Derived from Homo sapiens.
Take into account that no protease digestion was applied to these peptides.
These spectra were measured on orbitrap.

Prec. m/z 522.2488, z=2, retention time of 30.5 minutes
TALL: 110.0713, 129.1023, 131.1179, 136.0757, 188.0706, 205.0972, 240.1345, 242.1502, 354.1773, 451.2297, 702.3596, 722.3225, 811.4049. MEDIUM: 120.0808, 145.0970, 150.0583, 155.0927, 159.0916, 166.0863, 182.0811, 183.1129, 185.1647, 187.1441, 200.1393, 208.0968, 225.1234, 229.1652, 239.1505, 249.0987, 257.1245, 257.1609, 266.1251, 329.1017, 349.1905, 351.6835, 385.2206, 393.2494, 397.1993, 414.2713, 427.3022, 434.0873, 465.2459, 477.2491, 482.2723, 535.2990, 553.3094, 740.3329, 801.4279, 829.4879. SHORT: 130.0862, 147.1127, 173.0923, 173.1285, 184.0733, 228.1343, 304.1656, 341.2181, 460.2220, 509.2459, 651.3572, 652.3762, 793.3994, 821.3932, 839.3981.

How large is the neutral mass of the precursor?
With 1.00728 as the proton mass, (m/z − 1.00728) × 2 = 1042.483 Da.

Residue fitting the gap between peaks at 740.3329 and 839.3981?
The observed gap, 99.0652, agrees with the residue mass of valine (V), 99.0684.

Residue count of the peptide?
9 residues.

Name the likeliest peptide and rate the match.
HQKDSGSVW
Match probability: 99%

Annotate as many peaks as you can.
- 205.10: y1+
- 304.17: y2+
- 266.13: b2+
- 509.25: b4+
- 740.33: b7+
- 839.40: b8+
- 249.10: b2-NH3+
- 722.32: b7-H2O+
- 821.39: b8-H2O+
- 811.40: a8+
- 110.07: H immonium
- 159.09: W immonium

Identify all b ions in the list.
b2, b4, b7 and b8.

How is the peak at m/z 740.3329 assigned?
The peak at m/z 740.3329 belongs to b7+, i.e. the first 7 residues (HQKDSGS), charge 1+.

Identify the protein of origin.
Arylsulfatase D (ARSD, P51689), residues 470 to 478.

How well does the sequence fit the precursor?
From the calculated m/z, 522.2489, an error of -0.2 ppm follows.